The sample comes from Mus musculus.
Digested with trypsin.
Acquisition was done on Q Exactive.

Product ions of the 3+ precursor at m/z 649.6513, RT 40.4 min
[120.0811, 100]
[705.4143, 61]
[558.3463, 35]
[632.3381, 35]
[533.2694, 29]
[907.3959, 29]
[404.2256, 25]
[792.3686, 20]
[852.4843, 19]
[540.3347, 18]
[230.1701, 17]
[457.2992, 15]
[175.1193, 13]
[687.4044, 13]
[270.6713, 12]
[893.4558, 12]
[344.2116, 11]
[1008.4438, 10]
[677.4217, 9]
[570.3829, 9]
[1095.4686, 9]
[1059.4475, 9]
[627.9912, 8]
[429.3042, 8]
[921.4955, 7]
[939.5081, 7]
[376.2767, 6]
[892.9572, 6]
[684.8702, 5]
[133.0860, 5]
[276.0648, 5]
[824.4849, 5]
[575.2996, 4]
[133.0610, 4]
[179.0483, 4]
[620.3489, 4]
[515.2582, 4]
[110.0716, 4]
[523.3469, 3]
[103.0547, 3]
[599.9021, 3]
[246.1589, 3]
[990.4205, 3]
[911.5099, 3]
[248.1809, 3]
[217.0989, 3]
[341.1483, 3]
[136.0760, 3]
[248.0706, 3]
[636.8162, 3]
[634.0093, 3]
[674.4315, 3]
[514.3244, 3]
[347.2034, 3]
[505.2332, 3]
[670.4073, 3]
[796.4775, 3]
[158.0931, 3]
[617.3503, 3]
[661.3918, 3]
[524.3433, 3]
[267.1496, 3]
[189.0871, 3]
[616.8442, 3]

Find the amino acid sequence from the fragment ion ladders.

The precursor has m/z 649.6513 and charge 3+, which gives a neutral mass of 1945.932 Da.

y ladder, read from the C-terminal end, beginning with water plus a proton (19.018):
y1 175.1193: +156.1015 = R
y2 246.1589: +71.0396 = A
y3 347.2034: +101.0445 = T
y4 404.2256: +57.0222 = G
y5 533.2694: +129.0438 = E
y6 632.3381: +99.0687 = V
y7 792.3686: +160.0305 = C(+57.02)
y8 907.3959: +115.0273 = possibly D
y9 1008.4438: +101.0479 = T
y10 1095.4686: +87.0248 = S
The whole peptide (MH+) lies 851.47 above the last y ion, matching a stretch that the mass alone does not identify

We read the b series from the N-terminus, starting from a proton (1.007):
b1 344.2116: +343.2043 = N with the terminal +229.16
b2 457.2992: +113.0876 = L/I
b3 558.3463: +101.0471 = T
b4 705.4143: +147.0680 = F
b5 852.4843: +147.0700 = F
b6 939.5081: +87.0238 = S

The steps fix [TMT6plex]-NLTFFST{115.0273}C[Carbamidomethyl]VEGTAR, where a mass stands for residues that they leave open. Leu and Ile weigh the same, so both are written L.

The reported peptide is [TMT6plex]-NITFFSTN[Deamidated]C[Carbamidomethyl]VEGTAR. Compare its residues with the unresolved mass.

N[Deamidated] weighs 115.027, for the gap of 115.0273.
Calculated mass 1945.941 Da; observed 1945.932 Da.

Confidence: 99%
Peak identities: F immonium at 120.0811; y1-NH3 at 158.0931; y1 at 175.1193; int. ST at 189.0871; whole tag at 230.1701; y2 at 246.1589; int. N[Deamidated]C[Carbamidomethyl]-CO at 248.0706; int. N[Deamidated]C[Carbamidomethyl] at 276.0648; b1 at 344.2116; y3 at 347.2034; y4 at 404.2256; a2 at 429.3042; b2 at 457.2992; y5-H2O at 515.2582; y5 at 533.2694; b3-H2O at 540.3347; b3 at 558.3463; y6 at 632.3381; a4 at 677.4217; b4-H2O at 687.4044; b4 at 705.4143; y7 at 792.3686; a5 at 824.4849; b5 at 852.4843; y8 at 907.3959; b6 at 939.5081; y9 at 1008.4438; y10 at 1095.4686